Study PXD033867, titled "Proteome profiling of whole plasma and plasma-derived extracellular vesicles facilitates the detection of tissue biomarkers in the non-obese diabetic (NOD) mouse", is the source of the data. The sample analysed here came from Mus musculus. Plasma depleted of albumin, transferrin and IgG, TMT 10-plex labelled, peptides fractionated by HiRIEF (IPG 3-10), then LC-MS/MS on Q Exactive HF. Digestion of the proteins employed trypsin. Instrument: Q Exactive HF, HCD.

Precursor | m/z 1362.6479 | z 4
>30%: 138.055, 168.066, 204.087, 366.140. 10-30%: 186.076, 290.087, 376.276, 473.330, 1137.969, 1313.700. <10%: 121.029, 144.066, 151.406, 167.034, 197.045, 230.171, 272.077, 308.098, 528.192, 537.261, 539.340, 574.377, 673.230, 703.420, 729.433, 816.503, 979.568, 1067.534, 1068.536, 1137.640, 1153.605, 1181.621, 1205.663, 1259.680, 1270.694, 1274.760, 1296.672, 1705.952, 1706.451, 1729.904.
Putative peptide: unknown
Neutral mass: 5446.562 Da